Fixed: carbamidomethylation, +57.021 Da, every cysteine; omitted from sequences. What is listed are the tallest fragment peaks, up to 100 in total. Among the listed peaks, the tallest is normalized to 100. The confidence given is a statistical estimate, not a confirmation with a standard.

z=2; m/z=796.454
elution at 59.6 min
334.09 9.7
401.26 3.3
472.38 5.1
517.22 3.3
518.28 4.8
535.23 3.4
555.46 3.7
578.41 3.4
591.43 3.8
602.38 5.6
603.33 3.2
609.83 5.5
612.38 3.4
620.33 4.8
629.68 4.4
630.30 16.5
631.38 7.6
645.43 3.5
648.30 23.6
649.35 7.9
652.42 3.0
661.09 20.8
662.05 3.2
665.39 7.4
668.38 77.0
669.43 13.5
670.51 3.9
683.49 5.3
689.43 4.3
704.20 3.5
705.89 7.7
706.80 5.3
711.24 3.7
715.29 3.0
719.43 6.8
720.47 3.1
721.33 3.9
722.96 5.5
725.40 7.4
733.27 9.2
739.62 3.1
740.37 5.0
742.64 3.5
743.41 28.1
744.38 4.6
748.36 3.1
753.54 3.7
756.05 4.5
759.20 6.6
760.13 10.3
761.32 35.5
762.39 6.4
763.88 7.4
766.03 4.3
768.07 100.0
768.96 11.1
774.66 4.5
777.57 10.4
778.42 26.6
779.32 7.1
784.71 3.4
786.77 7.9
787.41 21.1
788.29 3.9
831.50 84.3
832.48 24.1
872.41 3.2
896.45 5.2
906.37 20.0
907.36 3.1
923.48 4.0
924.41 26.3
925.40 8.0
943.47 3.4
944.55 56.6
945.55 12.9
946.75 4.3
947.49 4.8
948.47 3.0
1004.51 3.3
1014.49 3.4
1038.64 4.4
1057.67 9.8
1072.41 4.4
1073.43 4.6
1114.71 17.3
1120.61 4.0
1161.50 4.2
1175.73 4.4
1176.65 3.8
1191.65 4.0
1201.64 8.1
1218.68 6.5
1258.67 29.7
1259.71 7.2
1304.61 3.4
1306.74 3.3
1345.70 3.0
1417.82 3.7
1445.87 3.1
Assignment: FWGSGLLYPVALLR (confident, 99%)
Intensity explained: 57%
Backbone bonds with an ion: 11 of 13
Neutral mass: 1590.893 Da
Cleavage: one end was not made by the enzyme
Order not fixed by the main ion series: F1-W2, P9-V10
Fragment ions:
b2	334.09
y3	401.26
y4	472.38
b5-H2O	517.22
b5	535.23
a6	620.33
b6-H2O	630.30
b6-H2O M+1	631.38
b6	648.30
b6 M+1	649.35
y6	668.38
y6 M+1	669.43
b7-H2O	743.41
b7-H2O M+1	744.38
b7	761.32
b7 M+1	762.39
prec-H2O++	787.41
y7	831.50
y7 M+1	832.48
a8	896.45
b8-H2O	906.37
b8-H2O M+1	907.36
b8	924.41
b8 M+1	925.40
y8	944.55
y8 M+1	945.55
y9	1057.67
y10	1114.71
b10	1120.61
b11	1191.65
y11	1201.64
y12	1258.67
y12 M+1	1259.71
b12	1304.61
b13	1417.82

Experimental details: Recorded for this sample: run type: standard; material: synthetic tryptic peptide pool. The spectra come from Orbitrap Fusion ETD, and fragmentation was by CID. Fragment masses are of low resolution, good to about 0.5 m/z. These are synthetic peptides, not a digest.